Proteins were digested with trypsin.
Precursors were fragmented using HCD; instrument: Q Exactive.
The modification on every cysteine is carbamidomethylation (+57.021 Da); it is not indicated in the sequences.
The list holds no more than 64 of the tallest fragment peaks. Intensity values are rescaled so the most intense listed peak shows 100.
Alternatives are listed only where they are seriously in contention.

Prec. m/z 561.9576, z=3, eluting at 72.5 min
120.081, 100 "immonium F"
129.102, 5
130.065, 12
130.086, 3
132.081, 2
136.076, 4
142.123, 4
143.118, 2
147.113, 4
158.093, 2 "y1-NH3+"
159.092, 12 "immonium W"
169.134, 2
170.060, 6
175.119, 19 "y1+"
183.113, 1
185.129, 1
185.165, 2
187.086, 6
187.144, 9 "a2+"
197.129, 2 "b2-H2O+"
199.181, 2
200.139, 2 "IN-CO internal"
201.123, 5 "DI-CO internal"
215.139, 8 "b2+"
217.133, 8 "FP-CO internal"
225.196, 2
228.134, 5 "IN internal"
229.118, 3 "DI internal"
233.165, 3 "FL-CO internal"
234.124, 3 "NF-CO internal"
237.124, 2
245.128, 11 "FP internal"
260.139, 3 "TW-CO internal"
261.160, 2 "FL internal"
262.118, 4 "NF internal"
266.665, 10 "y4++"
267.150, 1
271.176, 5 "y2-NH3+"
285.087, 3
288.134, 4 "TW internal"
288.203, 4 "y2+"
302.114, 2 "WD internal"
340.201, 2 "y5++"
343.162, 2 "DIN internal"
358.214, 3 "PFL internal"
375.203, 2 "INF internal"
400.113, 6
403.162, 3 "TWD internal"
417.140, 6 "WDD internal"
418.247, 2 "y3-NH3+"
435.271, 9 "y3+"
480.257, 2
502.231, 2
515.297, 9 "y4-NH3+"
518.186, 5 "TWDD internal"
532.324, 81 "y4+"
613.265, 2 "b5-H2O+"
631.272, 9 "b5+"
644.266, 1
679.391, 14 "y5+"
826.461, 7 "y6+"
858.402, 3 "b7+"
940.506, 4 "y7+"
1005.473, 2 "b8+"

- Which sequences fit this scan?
  ITWDDINFFPFLR [very high]

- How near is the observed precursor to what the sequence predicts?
  The calculated value is m/z 561.9558, and the resulting error is +3.1 ppm.

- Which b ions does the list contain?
  b2, b5, b7 and b8.

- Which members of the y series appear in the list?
  y1, y2, y3, y4, y5, y6 and y7.

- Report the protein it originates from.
  Glutaredoxin 2 (grxB, B6EH64), residues 169 to 181.